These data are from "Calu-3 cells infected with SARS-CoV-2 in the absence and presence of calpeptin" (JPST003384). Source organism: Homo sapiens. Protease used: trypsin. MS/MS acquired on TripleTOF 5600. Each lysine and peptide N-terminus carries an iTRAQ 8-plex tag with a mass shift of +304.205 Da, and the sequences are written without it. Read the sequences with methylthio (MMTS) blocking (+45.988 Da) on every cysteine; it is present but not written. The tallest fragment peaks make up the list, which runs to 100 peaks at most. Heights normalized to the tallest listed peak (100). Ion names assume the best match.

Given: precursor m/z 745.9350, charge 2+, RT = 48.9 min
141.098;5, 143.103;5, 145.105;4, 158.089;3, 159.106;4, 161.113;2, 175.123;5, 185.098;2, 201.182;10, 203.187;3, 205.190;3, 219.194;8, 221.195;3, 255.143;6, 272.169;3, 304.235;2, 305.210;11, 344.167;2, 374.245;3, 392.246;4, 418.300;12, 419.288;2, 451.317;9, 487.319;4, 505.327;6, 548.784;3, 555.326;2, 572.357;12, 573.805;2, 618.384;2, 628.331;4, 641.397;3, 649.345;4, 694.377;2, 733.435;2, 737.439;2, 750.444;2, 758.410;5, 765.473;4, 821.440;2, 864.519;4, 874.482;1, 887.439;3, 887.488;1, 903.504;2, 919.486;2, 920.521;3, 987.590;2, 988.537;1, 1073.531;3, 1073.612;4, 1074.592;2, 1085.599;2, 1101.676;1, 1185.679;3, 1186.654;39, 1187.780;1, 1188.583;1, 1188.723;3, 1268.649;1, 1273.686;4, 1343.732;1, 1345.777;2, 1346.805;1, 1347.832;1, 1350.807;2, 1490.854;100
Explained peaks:
158.09,y1-NH3
305.21,intact tag
418.30,b1
487.32,b2-H2O
505.33,b2
555.33,y5-NH3
572.36,y5
733.44,b4
758.41,y7
887.44,y8
919.49,b6
Rank 1: LSVEADINGLR 90%
Modifications: only the fixed ones | Monoisotopic mass: 1489.8407 Da | Precursor mass error: +9.9 ppm | Explained intensity: 17% | Bond coverage: 5 of 10 | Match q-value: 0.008 | From protein: Keratin, type I cytoskeletal 17 (KRT17, Q04695) | Species: Homo sapiens | Precursor neutral mass: 1489.855 Da | Order taken from the database: A5-D6, I7-R11